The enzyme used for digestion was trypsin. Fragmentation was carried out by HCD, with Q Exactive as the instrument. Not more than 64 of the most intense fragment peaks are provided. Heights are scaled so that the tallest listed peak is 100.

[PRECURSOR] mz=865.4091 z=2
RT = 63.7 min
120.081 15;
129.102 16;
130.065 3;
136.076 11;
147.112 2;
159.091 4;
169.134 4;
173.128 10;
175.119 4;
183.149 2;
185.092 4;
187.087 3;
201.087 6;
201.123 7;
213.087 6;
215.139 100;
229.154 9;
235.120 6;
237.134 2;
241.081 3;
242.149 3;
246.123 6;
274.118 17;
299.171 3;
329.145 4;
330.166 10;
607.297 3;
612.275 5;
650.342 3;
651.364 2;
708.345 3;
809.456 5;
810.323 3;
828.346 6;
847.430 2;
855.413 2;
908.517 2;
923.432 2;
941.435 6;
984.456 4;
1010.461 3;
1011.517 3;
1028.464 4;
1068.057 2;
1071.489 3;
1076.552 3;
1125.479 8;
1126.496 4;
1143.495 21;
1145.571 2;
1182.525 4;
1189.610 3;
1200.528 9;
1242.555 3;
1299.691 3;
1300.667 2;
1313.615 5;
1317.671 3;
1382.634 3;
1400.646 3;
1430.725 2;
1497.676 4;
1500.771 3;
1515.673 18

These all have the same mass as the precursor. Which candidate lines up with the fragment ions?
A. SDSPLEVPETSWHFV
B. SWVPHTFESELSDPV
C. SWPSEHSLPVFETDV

B; SWVPHTFESELSDPV.

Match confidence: 0.99
Annotated peaks: y2 +PV (215.14), y3 +D (330.17), b2 +SW (274.12), b5 +VPH (607.30), b6 +T (708.35), b7 +F (855.41), b8 +E (984.46), b9 +S (1071.49), b10 +E (1200.53), b11 +L (1313.62), b12 +S (1400.65), b13 +D (1515.67), y11-18 (1242.56), b10-18 (1182.53), b12-18 (1382.63), a2 (246.12), LS-28 internal (173.13), DP-28 internal (185.09), LS internal (201.12), DP internal (213.09), PH internal (235.12), PHTFE internal (612.28), Imm-F (120.08), Imm-W (159.09)